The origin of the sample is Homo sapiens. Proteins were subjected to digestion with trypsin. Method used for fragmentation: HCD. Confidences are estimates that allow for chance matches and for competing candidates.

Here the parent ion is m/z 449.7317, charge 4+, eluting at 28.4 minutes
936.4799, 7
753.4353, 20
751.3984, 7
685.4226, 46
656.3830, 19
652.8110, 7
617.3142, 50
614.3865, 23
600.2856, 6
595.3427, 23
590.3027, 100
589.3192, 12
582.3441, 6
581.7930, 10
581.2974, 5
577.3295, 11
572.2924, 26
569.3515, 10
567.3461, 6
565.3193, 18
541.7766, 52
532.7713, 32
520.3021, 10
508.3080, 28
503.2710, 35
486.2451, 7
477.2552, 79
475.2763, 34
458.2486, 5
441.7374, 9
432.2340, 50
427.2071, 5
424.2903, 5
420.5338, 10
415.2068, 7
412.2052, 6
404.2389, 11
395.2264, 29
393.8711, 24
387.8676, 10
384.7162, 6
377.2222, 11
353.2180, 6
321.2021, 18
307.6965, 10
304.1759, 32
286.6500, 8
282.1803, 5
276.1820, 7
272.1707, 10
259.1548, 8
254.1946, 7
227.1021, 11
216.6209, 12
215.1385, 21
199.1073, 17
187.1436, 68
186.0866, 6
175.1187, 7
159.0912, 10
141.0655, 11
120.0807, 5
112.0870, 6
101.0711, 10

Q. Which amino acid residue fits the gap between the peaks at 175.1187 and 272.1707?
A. For a gap of 97.0520, the match is proline (P), with residue mass 97.0528.

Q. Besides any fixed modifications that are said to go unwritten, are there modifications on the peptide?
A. No modifications to list.

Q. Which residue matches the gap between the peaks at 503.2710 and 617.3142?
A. Measured gap 114.0432 versus residue mass 114.0429: a match to asparagine (N).

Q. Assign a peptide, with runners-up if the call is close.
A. {"RFQANPEANWGPRPR": 0.99}

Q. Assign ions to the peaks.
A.
ion	m/z
y1	175.12
y2	272.17
y5	582.34
y6 2+	384.72
y7 2+	441.74
y8 2+	477.26
y9 2+	541.78
y10 2+	590.30
y10 3+	393.87
b2	304.18
b3	432.23
b3 2+	216.62
b4	503.27
b5	617.31
y5-NH3	565.32
y6-NH3	751.40
y8-NH3	936.48
y9-H2O 2+	532.77
y10-H2O 2+	581.30
y10-NH3 2+	581.79
b3-NH3	415.21
b4-NH3	486.25
b5-NH3	600.29
a2	276.18
a3	404.24
a4	475.28
a5	589.32
int AN	186.09
int PE-CO	199.11
int PE	227.10
immonium Q	101.07
immonium R-NH3	112.09
immonium F	120.08
immonium W	159.09

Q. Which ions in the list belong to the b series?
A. b2, b3, b4 and b5.

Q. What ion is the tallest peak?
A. The signal at m/z 590.3027 corresponds to y10 2+, namely the last 10 residues (PEANWGPRPR), charge 2+.

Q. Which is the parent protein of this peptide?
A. tRNA (guanine(26)-N(2))-dimethyltransferase (TRMT1, Q9NXH9), residues 550 to 564.

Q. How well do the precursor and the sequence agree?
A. -2.7 ppm, based on a calculated m/z of 449.7329.